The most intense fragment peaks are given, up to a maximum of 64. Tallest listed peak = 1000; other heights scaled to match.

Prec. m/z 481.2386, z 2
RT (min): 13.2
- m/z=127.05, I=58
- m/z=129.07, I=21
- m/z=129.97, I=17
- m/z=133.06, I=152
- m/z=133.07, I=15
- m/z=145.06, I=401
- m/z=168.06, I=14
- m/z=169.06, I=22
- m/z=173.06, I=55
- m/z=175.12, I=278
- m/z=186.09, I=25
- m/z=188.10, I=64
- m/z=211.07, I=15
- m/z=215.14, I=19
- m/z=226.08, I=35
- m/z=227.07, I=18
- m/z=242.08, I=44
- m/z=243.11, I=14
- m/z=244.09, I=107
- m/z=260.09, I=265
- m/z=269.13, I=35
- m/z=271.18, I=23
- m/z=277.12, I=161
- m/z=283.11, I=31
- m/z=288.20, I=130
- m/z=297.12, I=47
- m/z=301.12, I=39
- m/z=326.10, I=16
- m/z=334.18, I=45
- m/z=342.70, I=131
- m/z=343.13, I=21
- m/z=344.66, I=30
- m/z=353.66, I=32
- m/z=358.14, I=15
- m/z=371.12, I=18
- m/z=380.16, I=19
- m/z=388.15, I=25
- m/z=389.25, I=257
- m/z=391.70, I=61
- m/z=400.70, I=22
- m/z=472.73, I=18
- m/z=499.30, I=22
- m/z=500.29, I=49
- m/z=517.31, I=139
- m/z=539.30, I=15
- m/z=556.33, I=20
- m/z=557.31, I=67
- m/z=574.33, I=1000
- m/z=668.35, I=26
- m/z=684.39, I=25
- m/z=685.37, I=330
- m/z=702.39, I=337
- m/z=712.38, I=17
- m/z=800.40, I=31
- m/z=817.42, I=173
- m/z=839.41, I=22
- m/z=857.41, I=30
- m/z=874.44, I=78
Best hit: SGDQGQTIR - 0.99
Molecular formula: C37H64N14O16; Calculated mass: 960.4625 Da; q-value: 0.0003; Order taken from the database: none
Fragment ions:
- m/z=127.05, I=58 b2-H2O
- m/z=129.07, I=21 ?
- m/z=129.97, I=17 ?
- m/z=133.06, I=152 ?
- m/z=133.07, I=15 ?
- m/z=145.06, I=401 b2
- m/z=168.06, I=14 ?
- m/z=169.06, I=22 ?
- m/z=173.06, I=55 int. GD
- m/z=175.12, I=278 y1
- m/z=186.09, I=25 int. QG
- m/z=188.10, I=64 ?
- m/z=211.07, I=15 ?
- m/z=215.14, I=19 int. TI
- m/z=226.08, I=35 ?
- m/z=227.07, I=18 ?
- m/z=242.08, I=44 b3-H2O
- m/z=243.11, I=14 ?
- m/z=244.09, I=107 int. DQ
- m/z=260.09, I=265 b3
- m/z=269.13, I=35 ?
- m/z=271.18, I=23 y2-NH3
- m/z=277.12, I=161 ?
- m/z=283.11, I=31 ?
- m/z=288.20, I=130 y2
- m/z=297.12, I=47 ?
- m/z=301.12, I=39 int. GDQ
- m/z=326.10, I=16 ?
- m/z=334.18, I=45 ?
- m/z=342.70, I=131 y6-H2O++
- m/z=343.13, I=21 ?
- m/z=344.66, I=30 ?
- m/z=353.66, I=32 ?
- m/z=358.14, I=15 int. GDQG
- m/z=371.12, I=18 b4-NH3
- m/z=380.16, I=19 ?
- m/z=388.15, I=25 b4
- m/z=389.25, I=257 y3
- m/z=391.70, I=61 ?
- m/z=400.70, I=22 y7-NH3++
- m/z=472.73, I=18 ?
- m/z=499.30, I=22 y4-H2O
- m/z=500.29, I=49 y4-NH3
- m/z=517.31, I=139 y4
- m/z=539.30, I=15 ?
- m/z=556.33, I=20 y5-H2O
- m/z=557.31, I=67 y5-NH3
- m/z=574.33, I=1000 y5
- m/z=668.35, I=26 ?
- m/z=684.39, I=25 ?
- m/z=685.37, I=330 y6-NH3
- m/z=702.39, I=337 y6
- m/z=712.38, I=17 ?
- m/z=800.40, I=31 y7-NH3
- m/z=817.42, I=173 y7
- m/z=839.41, I=22 ?
- m/z=857.41, I=30 y8-NH3
- m/z=874.44, I=78 y8

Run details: The peptides come from proteins digested with trypsin. Data were collected with HCD fragmentation on Orbitrap Exploris 480.